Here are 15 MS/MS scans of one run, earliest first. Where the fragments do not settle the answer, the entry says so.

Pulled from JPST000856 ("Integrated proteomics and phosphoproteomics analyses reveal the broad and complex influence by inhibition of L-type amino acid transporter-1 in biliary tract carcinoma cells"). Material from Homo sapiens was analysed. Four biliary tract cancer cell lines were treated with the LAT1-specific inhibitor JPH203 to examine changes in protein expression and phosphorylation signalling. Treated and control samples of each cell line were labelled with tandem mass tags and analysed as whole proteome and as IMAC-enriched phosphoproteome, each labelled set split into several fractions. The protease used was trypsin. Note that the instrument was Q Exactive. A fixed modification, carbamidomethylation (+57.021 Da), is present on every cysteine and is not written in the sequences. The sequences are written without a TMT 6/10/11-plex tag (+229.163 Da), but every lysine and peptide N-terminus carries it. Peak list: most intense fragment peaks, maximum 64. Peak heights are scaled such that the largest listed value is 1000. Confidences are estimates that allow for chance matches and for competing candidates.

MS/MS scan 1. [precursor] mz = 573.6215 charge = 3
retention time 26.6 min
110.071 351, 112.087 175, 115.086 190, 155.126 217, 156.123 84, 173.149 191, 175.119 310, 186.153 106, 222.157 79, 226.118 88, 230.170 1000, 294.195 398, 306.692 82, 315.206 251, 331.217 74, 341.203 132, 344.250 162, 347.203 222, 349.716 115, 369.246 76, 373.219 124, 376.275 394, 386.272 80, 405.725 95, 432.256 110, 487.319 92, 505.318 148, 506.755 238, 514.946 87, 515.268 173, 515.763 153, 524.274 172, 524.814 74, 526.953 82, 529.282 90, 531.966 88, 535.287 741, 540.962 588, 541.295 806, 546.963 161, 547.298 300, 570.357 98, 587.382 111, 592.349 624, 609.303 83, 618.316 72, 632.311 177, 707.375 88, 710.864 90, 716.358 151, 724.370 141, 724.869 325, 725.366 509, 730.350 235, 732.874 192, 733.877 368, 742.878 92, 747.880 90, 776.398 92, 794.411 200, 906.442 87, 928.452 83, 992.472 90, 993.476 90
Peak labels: 112.087 R-17 immonium | 230.170 intact tag | 306.692 b3-17^2+ | 315.206 b3^2+ | 349.716 b4-98^2+ | 376.275 y1 | 386.272 b1 | 505.318 y2 | 515.268 b7-98^2+ | 540.962 precursor-98^3+ | 541.295 precursor-98^3+ 13C | 592.349 y3 | 707.375 y4 | 776.398 y5-18 | 794.411 y5 | 992.472 y7-98 | 993.476 y7-98 13C
Match: RSRS[Phospho]ESDSEK (prob. 0.90); else RSRSES[Phospho]DSEK (prob. 0.05)
Monoisotopic mass: 1717.8402 Da
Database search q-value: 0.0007
Protein: E3 ubiquitin-protein ligase MSL2 (MSL2, Q9HCI7)

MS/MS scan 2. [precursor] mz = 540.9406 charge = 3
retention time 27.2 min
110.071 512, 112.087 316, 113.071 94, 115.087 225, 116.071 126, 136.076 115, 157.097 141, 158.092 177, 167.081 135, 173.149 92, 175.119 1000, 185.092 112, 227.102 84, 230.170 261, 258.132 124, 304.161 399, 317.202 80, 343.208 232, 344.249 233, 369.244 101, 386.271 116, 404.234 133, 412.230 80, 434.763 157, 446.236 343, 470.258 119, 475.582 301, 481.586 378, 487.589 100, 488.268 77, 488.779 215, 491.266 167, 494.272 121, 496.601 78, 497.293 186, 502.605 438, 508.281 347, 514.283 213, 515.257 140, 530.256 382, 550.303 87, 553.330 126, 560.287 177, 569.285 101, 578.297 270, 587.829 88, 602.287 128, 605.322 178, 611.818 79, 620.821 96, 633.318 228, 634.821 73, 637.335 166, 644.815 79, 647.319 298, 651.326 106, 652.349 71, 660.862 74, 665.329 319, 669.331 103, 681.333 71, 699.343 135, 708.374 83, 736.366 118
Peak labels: 112.087 R-17 immonium | 158.092 y1-17 | 175.119 y1 | 230.170 intact tag | 304.161 y2 | 386.271 b1 | 497.293 b7-98^2+ | 508.281 precursor-98^3+ | 530.256 y4 | 553.330 b3-17 | 569.285 y10-98^2+
Match: RPSPSRT[Phospho]PEER (prob. 0.80); else RPS[Phospho]PSRTPEER (prob. 0.05); else RPSPS[Phospho]RTPEER (prob. 0.05)
Protein: Nuclear factor related to kappa-B-binding protein (NFRKB, Q6P4R8)

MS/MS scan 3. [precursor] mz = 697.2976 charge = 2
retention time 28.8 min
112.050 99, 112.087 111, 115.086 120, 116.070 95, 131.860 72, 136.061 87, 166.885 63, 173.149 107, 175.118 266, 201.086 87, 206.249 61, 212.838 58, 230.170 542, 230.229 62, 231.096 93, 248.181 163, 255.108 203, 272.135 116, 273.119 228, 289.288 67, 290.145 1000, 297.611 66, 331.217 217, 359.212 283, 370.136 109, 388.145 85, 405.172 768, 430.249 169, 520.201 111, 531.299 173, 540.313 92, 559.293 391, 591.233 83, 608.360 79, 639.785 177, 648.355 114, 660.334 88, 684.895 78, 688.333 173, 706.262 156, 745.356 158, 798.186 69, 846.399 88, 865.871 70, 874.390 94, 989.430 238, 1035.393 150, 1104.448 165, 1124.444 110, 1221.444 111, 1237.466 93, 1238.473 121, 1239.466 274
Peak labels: nothing assigned
Match: not identified

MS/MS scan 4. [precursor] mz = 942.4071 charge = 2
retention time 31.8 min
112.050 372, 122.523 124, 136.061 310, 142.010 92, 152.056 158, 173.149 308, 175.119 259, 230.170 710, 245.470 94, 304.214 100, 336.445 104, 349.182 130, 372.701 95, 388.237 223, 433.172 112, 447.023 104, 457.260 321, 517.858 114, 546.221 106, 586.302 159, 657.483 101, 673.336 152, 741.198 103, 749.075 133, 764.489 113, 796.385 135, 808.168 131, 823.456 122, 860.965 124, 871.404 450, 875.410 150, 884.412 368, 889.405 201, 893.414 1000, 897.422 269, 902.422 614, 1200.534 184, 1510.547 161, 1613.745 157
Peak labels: nothing assigned
Match: not identified

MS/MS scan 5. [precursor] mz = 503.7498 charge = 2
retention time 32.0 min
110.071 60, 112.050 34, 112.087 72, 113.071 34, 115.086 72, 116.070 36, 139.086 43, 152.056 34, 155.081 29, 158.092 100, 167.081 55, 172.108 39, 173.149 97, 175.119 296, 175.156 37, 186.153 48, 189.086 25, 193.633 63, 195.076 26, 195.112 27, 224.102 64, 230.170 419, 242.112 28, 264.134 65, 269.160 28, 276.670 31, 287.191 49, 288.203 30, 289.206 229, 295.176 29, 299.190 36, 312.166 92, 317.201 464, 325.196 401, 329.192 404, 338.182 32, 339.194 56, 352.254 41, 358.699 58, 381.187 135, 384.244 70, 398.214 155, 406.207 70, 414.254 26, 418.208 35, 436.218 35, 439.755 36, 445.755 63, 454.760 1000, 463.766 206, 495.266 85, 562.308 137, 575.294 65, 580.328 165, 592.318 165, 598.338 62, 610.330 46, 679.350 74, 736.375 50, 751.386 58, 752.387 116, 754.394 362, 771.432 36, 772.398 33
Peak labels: 112.087 R-17 immonium | 155.081 internal-PG | 158.092 y1-17 | 175.119 y1 | 195.112 internal-PP | 230.170 intact tag | 289.206 a1 | 312.166 y3-17 | 317.201 b1 | 329.192 y3 | 398.214 y4-98 | 414.254 b2 | 454.760 precursor-98^2+ | 495.266 y5-98 | 580.328 b4-98 | 592.318 y6-98
Match: SPPS[Phospho]PGR (prob. 0.95)
Monoisotopic mass: 1005.4848 Da

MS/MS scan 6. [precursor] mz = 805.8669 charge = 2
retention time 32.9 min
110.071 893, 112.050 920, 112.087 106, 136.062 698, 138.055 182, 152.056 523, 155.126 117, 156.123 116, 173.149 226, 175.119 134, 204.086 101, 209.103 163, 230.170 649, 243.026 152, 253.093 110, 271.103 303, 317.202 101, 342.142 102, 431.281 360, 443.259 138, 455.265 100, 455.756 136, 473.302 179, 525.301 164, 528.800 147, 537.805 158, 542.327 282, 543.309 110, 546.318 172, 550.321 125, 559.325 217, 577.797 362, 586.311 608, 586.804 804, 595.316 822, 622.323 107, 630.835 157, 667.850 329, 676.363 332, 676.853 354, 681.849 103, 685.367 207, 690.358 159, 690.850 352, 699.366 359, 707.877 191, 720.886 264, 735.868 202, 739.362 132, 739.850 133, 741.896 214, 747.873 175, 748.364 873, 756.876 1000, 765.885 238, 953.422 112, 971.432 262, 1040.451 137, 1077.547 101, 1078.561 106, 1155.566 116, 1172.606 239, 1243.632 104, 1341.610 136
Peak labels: nothing assigned
Match: no reliable match

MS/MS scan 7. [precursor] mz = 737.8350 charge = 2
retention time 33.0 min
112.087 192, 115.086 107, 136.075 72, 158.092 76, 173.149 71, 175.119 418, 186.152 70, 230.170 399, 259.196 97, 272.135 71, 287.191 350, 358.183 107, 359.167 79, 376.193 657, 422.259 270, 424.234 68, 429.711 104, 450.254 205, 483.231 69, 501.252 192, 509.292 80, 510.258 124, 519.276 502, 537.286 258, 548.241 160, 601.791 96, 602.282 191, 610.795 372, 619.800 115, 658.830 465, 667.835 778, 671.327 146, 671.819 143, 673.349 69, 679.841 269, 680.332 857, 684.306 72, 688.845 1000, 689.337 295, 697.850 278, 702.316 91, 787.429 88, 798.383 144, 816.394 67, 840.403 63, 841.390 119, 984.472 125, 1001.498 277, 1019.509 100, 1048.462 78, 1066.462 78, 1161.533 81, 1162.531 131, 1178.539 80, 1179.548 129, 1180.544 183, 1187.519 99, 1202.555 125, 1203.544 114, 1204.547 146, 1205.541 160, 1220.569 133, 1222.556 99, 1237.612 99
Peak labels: 112.087 R-17 immonium | 136.075 Y immonium | 158.092 y1-17 | 175.119 y1 | 230.170 intact tag | 259.196 a1 | 272.135 y2-17 | 287.191 b1 | 358.183 y3-18 | 359.167 y3-17 | 376.193 y3 | 422.259 a2 | 429.711 y8^2+ | 450.254 b2 | 483.231 internal-PGRGD | 501.252 b8-98^2+ | 519.276 b3-98 | 548.241 y5 | 601.791 b10-98^2+ | 673.349 b5-98 | 688.845 precursor-98^2+ | 840.403 y8-18 | 841.390 y8-17 | 1001.498 b8-98
Match: GYS[Phospho]PGRGDSNR (prob. 0.99)
Monoisotopic mass: 1473.6565 Da
Protein: BCLAF1 and THRAP3 family member 3 (BCLAF3, A2AJT9)

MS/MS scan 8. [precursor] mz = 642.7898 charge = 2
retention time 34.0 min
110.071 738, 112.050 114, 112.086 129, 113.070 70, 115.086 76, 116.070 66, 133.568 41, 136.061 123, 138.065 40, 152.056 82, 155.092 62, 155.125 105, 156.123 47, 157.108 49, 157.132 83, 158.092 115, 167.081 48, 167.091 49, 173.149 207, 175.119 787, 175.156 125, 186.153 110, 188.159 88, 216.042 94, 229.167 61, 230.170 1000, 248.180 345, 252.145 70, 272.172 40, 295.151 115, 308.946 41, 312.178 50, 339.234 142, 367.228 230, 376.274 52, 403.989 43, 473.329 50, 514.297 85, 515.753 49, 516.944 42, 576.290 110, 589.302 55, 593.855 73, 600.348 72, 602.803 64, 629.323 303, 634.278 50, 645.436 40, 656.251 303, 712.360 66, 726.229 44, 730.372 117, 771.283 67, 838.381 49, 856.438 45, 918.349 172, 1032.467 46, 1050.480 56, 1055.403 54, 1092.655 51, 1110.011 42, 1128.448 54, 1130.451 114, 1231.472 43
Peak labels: 110.071 H immonium | 112.086 R-17 immonium | 157.108 y1-18 | 158.092 y1-17 | 175.119 y1 | 216.042 Y(ph) immonium | 230.170 intact tag | 295.151 y2-17 | 312.178 y2 | 339.234 a1 | 367.228 b1 | 514.297 b2 | 629.323 b3 | 634.278 precursor-17^2+ | 656.251 y4 | 712.360 b4-18 | 730.372 b4 | 771.283 y5 | 918.349 y6
Match: HFDTY[Phospho]HR (prob. 0.99)
Monoisotopic mass: 1283.5651 Da
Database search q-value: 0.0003
Protein: Plakophilin-2 (PKP2, Q99959)

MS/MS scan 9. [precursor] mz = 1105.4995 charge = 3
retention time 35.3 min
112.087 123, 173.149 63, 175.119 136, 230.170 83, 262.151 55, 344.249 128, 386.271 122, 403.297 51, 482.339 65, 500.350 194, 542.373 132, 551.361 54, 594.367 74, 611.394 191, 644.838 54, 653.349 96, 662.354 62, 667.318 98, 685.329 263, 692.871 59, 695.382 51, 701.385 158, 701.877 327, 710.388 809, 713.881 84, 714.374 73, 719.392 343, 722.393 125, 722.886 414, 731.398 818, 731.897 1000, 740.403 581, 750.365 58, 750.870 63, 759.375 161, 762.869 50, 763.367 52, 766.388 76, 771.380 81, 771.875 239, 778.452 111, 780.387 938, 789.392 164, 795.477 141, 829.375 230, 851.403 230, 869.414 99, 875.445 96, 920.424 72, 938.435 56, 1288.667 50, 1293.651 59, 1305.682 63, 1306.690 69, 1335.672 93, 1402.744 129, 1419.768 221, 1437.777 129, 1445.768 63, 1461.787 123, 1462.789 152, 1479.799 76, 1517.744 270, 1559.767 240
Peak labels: nothing assigned
Match: not identified

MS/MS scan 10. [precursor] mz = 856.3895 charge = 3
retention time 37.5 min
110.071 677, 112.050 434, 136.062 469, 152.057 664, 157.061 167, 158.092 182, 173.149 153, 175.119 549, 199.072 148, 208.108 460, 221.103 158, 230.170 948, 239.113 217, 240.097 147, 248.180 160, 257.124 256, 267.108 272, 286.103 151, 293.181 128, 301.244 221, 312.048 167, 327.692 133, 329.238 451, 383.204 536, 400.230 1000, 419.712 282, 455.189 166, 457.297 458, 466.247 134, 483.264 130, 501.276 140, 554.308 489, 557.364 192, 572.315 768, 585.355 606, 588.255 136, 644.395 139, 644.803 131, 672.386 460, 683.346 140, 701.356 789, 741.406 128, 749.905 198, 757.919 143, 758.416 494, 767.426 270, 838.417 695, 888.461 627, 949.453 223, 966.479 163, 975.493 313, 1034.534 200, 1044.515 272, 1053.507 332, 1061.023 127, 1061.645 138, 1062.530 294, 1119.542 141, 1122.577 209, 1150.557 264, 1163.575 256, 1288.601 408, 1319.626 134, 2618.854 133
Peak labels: 110.071 H immonium | 158.092 y1-17 | 175.119 y1 | 230.170 intact tag | 239.113 internal-HE-28 | 257.124 internal-QQ | 267.108 internal-HE | 301.244 a1 | 329.238 b1 | 383.204 y4-17 | 400.230 y4 | 419.712 y8^2+ | 457.297 b2 | 483.264 y5-18 | 501.276 y5 | 554.308 y6-18 | 557.364 a3 | 572.315 y6 | 585.355 b3 | 644.395 a4 | 672.386 b4 | 683.346 y7-18 | 701.356 y7 | 741.406 b5-18 | 838.417 y8 | 888.461 b6 | 949.453 y9-17 | 966.479 y9 | 975.493 b7 | 1034.534 a8 | 1044.515 b8-18 | 1053.507 y10 | 1062.530 b8 | 1150.557 y11 | 1163.575 b9 | 1319.626 b11-98
Match: VQQSSESSTSS[Phospho]PSQHEATPGAR (prob. 0.75); else VQQSSESSTS[Phospho]SPSQHEATPGAR (prob. 0.20)

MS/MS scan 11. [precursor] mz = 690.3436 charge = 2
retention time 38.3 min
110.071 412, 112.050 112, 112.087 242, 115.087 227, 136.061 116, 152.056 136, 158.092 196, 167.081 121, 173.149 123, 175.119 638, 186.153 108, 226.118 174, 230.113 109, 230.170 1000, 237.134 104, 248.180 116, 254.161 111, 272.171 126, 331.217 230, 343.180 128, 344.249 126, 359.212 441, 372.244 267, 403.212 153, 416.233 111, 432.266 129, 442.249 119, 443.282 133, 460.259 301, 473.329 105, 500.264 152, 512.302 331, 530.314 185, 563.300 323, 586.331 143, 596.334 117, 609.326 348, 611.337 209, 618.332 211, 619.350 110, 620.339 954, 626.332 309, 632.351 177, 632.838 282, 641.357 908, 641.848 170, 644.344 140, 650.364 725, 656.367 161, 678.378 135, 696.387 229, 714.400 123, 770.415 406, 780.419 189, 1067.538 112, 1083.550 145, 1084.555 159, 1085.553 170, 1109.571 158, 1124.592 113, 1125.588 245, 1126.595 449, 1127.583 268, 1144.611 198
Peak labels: 112.087 R-17 immonium | 158.092 y1-17 | 175.119 y1 | 230.170 intact tag | 331.217 a1 | 359.212 b1 | 403.212 y3 | 432.266 a2 | 442.249 b2-18 | 460.259 b2 | 626.332 b4-98 | 656.367 y5
Match: ETPS[Phospho]PRPMR (prob. 0.90)
Monoisotopic mass: 1378.6631 Da
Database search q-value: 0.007
Protein: Serine/arginine repetitive matrix protein 2 (SRRM2, Q9UQ35)

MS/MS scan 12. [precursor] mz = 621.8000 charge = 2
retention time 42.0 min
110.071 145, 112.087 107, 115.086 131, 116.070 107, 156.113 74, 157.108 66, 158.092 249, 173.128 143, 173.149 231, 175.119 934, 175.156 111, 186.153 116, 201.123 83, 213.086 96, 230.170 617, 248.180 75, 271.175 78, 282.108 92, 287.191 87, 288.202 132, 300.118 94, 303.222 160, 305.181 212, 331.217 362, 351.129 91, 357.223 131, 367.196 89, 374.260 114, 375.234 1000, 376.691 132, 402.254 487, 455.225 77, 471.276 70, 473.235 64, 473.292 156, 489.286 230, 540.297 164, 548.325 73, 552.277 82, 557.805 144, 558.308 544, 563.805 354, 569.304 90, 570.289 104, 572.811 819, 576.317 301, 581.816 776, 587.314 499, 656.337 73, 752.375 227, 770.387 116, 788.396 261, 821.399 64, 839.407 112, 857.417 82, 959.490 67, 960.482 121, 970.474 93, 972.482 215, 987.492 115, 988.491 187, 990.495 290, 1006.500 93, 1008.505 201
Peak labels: 112.087 R-17 immonium | 157.108 y1-18 | 158.092 y1-17 | 173.128 internal-SL-28 | 175.119 y1 | 201.123 internal-SL | 213.086 internal-PD | 230.170 intact tag | 271.175 y2-17 | 282.108 internal-PDS-18 | 288.202 y2 | 300.118 internal-PDS | 303.222 a1 | 331.217 b1 | 357.223 y3-18 | 374.260 a2 | 375.234 y3 | 402.254 b2 | 471.276 b3-18 | 473.235 y4-17 | 489.286 b3 | 558.308 b4-98 | 569.304 y5-18 | 570.289 y5-17 | 572.811 precursor-98^2+ | 587.314 y5 | 656.337 y6-98 | 770.387 b6-98 | 857.417 b7-98
Match: TASS[Phospho]PDSLR (prob. 0.98)
Monoisotopic mass: 1241.5856 Da

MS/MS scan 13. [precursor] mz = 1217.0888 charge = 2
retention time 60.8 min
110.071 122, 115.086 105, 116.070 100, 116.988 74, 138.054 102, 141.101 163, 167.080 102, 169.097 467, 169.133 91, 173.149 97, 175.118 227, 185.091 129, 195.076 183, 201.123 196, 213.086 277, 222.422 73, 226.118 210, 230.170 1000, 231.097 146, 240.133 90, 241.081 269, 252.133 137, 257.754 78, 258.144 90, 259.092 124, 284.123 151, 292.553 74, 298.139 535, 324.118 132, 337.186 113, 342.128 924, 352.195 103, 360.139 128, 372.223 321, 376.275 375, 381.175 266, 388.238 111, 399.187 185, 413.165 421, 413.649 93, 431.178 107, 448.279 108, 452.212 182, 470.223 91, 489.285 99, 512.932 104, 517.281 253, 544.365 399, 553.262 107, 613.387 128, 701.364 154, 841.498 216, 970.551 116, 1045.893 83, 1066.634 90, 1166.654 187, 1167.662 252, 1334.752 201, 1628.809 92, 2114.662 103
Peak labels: nothing assigned
Match: none found

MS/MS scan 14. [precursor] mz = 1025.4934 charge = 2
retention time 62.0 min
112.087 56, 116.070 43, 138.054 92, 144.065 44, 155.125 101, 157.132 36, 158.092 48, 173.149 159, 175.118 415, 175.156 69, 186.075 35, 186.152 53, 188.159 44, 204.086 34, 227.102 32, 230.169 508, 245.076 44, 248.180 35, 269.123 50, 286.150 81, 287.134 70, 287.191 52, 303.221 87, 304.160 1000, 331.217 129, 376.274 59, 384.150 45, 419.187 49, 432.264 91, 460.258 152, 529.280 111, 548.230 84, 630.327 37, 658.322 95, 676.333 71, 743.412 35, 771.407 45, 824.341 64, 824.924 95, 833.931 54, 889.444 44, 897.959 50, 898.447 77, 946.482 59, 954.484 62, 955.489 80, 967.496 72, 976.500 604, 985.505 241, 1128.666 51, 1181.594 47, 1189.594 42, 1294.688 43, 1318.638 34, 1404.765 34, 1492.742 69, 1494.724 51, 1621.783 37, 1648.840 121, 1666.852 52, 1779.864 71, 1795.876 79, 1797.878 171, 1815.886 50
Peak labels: 112.087 R-17 immonium | 158.092 y1-17 | 175.118 y1 | 230.169 intact tag | 245.076 internal-ED | 286.150 y2-18 | 287.134 y2-17 | 303.221 a1 | 304.160 y2 | 331.217 b1 | 419.187 y3 | 432.264 a2 | 460.258 b2 | 529.280 b3-98 | 548.230 y4 | 658.322 b4-98 | 771.407 b5-98 | 824.341 y6 | 824.924 b10-98^2+ | 889.444 b11-98^2+ | 976.500 precursor-98^2+ | 1128.666 b6-98 | 1181.594 y7 | 1294.688 y8 | 1404.765 b8-98 | 1492.742 y10-98 | 1621.783 y11-98 | 1648.840 b10-98
Match: TES[Phospho]ELKFEEDER (prob. 0.99)
Monoisotopic mass: 2048.9709 Da
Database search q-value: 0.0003
Protein: Microtubule-actin cross-linking factor 1, isoforms 6/7 (MACF1, O94854)

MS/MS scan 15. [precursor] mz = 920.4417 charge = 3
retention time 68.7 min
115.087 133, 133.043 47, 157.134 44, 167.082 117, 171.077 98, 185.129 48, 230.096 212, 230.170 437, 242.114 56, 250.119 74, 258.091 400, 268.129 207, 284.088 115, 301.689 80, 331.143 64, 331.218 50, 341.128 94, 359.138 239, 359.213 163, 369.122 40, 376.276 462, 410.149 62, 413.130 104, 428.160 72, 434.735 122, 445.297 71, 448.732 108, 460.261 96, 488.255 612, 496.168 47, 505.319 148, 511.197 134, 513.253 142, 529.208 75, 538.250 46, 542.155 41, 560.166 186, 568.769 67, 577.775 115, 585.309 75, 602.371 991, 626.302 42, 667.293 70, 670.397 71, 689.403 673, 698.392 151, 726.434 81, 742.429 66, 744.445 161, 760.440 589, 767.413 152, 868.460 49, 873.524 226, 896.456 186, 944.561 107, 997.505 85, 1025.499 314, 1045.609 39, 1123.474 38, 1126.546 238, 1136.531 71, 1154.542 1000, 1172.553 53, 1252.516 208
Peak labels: nothing assigned
Match: none found